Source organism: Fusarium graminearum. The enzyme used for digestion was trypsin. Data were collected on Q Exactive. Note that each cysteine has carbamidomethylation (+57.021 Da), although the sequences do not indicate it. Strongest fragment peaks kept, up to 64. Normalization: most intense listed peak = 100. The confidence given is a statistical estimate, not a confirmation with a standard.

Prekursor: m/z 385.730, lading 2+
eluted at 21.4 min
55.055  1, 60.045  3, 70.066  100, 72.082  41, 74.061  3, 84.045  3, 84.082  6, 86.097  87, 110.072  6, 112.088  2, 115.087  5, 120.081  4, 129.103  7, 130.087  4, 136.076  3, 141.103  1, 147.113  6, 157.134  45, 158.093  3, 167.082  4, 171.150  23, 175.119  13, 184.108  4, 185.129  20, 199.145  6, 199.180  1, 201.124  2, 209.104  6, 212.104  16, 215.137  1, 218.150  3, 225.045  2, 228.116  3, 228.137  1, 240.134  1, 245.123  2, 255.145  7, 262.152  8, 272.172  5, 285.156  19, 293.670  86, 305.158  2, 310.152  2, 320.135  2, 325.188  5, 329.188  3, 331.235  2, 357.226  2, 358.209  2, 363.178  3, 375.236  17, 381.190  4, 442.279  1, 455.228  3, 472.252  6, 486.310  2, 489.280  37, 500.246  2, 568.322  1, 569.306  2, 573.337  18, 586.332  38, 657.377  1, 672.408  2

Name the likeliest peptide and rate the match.
1. LAPNLSR, 99%

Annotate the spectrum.
y_1 175.119
y_2 262.152
y_3 375.236
y_4 489.280
y_5 586.332
y_5 2+ 293.670
y_6 2+ 329.188
b_2 185.129
y_1-NH3 158.093
y_2-NH3 245.123
y_3-H2O 357.226
y_3-NH3 358.209
y_4-NH3 472.252
y_5-H2O 568.322
y_5-NH3 569.306
y_5-NH3 2+ 285.156
a_2 157.134
int. PN-CO 184.108
int. LS 201.124
int. PN 212.104
int. NL 228.137
int. PNL 325.188
S immonium 60.045
P immonium 70.066
L/I immonium 86.097
R-NH3 immonium 112.088

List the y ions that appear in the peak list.
y1, y2, y3, y4, y5 and y6.

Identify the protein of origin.
PCI domain-containing protein (FUG_LOCUS356035, A0A4E9DZ36, Gibberella zeae), residues 81 to 87.

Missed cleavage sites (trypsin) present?
No, none.

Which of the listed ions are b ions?
b2.